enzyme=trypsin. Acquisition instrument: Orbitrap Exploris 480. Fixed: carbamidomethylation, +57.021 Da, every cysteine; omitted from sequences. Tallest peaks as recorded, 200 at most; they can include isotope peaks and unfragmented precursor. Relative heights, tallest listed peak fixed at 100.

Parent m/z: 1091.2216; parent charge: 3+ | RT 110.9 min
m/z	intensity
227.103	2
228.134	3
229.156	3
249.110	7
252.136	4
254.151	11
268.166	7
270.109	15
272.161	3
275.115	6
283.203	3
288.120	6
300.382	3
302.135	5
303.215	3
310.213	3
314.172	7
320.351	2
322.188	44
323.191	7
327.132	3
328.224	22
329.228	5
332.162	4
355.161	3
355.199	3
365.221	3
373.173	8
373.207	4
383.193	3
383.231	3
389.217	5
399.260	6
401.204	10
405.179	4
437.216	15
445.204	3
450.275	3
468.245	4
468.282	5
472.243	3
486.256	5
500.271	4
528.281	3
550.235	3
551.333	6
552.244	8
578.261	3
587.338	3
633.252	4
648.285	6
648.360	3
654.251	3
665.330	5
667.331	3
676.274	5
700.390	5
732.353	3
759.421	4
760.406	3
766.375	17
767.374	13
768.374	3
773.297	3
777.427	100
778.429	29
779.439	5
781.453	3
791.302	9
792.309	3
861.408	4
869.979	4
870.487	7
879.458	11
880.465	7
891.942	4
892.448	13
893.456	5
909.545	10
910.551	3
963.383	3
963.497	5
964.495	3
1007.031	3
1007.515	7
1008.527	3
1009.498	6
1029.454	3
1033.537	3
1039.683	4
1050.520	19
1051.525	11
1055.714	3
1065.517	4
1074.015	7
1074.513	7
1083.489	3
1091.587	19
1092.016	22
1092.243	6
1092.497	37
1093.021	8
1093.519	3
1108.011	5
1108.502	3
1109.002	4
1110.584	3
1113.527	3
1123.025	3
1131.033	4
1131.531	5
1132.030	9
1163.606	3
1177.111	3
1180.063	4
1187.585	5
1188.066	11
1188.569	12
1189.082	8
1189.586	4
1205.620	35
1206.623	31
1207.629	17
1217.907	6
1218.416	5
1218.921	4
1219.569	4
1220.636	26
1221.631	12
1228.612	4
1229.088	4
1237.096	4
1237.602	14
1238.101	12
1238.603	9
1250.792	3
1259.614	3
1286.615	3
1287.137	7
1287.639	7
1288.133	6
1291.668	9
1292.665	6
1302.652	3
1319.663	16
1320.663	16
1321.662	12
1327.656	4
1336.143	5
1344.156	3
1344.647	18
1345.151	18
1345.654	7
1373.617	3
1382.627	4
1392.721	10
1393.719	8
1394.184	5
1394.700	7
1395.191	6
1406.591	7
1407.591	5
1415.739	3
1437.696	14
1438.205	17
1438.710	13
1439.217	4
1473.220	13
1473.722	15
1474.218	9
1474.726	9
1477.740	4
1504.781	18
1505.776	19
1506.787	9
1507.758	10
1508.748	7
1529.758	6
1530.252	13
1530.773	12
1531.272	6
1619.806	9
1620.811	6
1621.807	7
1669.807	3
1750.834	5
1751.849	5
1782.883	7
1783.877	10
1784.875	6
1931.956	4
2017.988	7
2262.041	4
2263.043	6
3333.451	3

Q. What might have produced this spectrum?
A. TILASVDVVIDESFYDGKNPTQITLDDFR
Est. probability: 99%

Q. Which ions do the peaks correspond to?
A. 254.15 internal LAS-H2O | 272.16 internal LAS | 302.14 internal SVD | 310.21 b3-H2O | 314.17 internal VDV | 322.19 y2 | 323.19 y2+i | 328.22 b3 | 329.23 b3+i | 373.17 internal ASVD | 399.26 b4 | 401.20 internal SVDV | 437.22 y3 | 468.28 b5-H2O | 552.24 y4 | 665.33 y5 | 700.39 b7 | 766.38 y6 | 767.37 y6+i | 768.37 y6+2i | 781.45 b8-H2O | 879.46 y7 | 880.47 y7+i | 891.94 y15^2 | 1007.52 y8 | 1008.53 y8+i | 1131.03 y19^2 | 1131.53 y19^2+i | 1132.03 y19^2+2i | 1187.59 y20^2 | 1205.62 y10 | 1206.62 y10+i | 1207.63 y10+2i | 1237.10 y21^2 | 1302.65 y11-NH3 | 1319.66 y11 | 1320.66 y11+i | 1321.66 y11+2i | 1344.16 y23^2 | 1504.78 y13 | 1505.78 y13+i | 1506.79 y13+2i | 1619.81 y14 | 1620.81 y14+i | 1621.81 y14+2i | 1782.88 y15 | 1783.88 y15+i | 1784.88 y15+2i

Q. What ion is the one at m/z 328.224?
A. For m/z 328.224, the assignment is b3: the first 3 residues (TIL), charge 1+.